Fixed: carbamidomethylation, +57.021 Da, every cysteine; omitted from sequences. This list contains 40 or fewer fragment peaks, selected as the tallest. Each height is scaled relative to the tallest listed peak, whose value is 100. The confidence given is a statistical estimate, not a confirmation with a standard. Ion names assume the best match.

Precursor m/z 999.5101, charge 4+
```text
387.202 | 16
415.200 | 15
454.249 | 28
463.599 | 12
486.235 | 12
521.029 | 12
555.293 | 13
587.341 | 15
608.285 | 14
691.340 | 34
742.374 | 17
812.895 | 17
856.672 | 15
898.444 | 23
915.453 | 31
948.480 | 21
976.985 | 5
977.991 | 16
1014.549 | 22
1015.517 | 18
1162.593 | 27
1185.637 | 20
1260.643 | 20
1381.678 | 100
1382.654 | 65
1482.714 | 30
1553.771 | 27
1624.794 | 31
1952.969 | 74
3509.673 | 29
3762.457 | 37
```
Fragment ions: 1381.68 y12, 691.34 y12 2+, 1482.71 y13 +T, 1553.77 y14 +A, 1624.79 y15 +A, 812.90 y15 2+, 948.48 y18 2+ +TGL, 1952.97 y19 +G, 976.99 y19 2+, 915.45 b8, 898.44 b8-NH3, 454.25 internal PVWA
Proposed sequence: IVSDWSNIVVAYEPVWAIGTGLAATPEDAEETHKGIR
Match probability: 60%
Lower-ranked matches: other [40%]
Precursor neutral mass: 3994.011 Da

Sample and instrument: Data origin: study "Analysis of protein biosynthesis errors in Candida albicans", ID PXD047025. The sample material stems from Candida albicans. Sample details: strain: T0; genotype: wild type; material: cells; medium: YPD; time: exponential phase (OD 1.0-1.5). Protease for the digest: trypsin. Instrument: Q Exactive.